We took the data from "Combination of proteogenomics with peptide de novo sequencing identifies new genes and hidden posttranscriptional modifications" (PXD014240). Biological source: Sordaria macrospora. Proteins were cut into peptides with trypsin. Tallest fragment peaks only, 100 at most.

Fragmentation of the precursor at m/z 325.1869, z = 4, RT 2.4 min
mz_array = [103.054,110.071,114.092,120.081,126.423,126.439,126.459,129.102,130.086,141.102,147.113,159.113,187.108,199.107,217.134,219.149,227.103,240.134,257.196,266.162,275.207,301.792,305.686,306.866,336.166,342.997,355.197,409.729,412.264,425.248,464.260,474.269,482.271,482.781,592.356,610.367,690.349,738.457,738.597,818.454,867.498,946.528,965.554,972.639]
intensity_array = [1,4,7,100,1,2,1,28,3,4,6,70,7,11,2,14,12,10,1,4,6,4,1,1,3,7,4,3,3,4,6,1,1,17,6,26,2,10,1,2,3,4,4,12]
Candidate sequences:
1) SVFPEKPTHKK: 0.99
Molecular formula: C60H96N16O16 | Explained intensity: 80% | Protein match: Peptide hydrolase (SMACR_01126, A0A8S8ZU21) | Organism: Sordaria macrospora
What each peak is:
147.11 y1+
275.21 y2+
412.26 y3+
610.37 y5+
305.69 y5++
738.46 y6+
867.50 y7+
482.78 y8++
187.11 b2+
129.10 y1-H2O+
130.09 y1-NH3+
257.20 y2-H2O+
592.36 y5-H2O+
425.25 y7-H2O++
474.27 y8-NH3++
159.11 a2+
199.11 PT internal
227.10 PE internal
266.16 HK internal
336.17 PTH internal
355.20 PEK internal
464.26 KPTH internal
110.07 imm. H
120.08 imm. F